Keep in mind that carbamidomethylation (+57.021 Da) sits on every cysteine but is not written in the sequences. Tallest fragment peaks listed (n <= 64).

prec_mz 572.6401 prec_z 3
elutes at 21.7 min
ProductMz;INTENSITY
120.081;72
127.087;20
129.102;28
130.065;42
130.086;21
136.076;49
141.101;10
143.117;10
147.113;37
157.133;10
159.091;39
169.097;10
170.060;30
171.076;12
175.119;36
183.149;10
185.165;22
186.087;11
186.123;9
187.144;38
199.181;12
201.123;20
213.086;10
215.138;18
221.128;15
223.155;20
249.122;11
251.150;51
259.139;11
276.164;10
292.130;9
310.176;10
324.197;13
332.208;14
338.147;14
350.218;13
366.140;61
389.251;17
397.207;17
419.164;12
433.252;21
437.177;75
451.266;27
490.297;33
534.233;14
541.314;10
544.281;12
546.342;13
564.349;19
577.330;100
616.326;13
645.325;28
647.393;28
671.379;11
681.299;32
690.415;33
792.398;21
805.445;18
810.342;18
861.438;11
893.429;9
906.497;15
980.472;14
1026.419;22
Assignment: HLVTLTASTFTFSYK (prob. 99%)
Modified residues: none | Formula: C81H122N18O23 | Calculated monoisotopic mass: 1714.8930 Da | Precursor error: +3.2 ppm | Bonds covered: 11 of 14 | Protein: 3 beta-hydroxysteroid dehydrogenase/Delta 5-->4-isomerase type 3 (Hsd3b3, P26150) | Location: 318-332 | Protein's organism: Mus musculus | Stretches of unproven order: H1-L2, T6-A7, S8-T9
Fragment annotation:
imm. F: 120.081
y1-H2O: 129.102
y1-NH3: 130.086
imm. Y: 136.076
y1: 147.113
a2: 223.155
b2: 251.150
y2: 310.176
b6-H2O++: 324.197
b3-H2O: 332.208
b3: 350.218
y3: 397.207
b4-H2O: 433.252
b4: 451.266
y4: 544.281
b5-H2O: 546.342
b5: 564.349
y5: 645.325
b6-H2O: 647.393
y6: 792.398
b9-H2O: 906.497
y8: 980.472

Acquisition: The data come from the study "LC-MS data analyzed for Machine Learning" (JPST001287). Material from Mus musculus was analysed. Conditions of this sample: strain: C57BL/6; material: liver; health: healthy adult male; extract: tryptic and Lys-C peptides. Protein cleavage by trypsin. The peptides were measured on Q Exactive.